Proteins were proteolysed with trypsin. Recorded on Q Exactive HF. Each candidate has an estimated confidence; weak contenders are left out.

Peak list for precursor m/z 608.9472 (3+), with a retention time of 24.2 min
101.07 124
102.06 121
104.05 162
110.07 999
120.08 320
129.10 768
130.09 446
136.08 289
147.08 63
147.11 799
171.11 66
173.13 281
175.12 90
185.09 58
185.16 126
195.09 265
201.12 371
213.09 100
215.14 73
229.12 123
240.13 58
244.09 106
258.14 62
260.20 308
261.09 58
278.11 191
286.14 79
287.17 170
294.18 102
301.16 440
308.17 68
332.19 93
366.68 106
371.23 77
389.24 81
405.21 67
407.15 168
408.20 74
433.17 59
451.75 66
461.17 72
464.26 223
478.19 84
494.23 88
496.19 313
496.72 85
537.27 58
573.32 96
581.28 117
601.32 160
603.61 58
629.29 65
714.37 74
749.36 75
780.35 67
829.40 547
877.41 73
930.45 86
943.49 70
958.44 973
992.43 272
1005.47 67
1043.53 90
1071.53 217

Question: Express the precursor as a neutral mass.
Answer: 1823.820 Da, from (m/z − 1.00728) × 3.

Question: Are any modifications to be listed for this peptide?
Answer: No modifications to list.

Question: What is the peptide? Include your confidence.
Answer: HGLVGHMTPDNEDQFK 99%

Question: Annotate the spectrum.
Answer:
* 110.07 = imm H
* 147.11 = y1
* 129.10 = y1-H2O
* 130.09 = y1-NH3
* 301.16 = b6++
* 120.08 = imm F
* 992.43 = y8
* 195.09 = b2
* 464.26 = b5
* 104.05 = imm M
* 601.32 = b6
* 101.07 = imm Q
* 102.06 = imm E
* 366.68 = b7++
* 294.18 = y2
* 573.32 = a6
* 496.72 = y8++
* 408.20 = b8-H2O++
* 308.17 = b3
* 780.35 = y6
* 405.21 = y3-NH3
* 537.27 = y4

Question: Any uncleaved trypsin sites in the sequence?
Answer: No missed sites.

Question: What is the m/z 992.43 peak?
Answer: The peak at m/z 992.43 is the ion y8, which here means the last 8 residues (PDNEDQFK), charge 1+.

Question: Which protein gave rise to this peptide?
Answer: Protein disulfide-isomerase (LOC116299976, A0A6P8I7L6, Actinia tenebrosa), residues 1025 to 1040.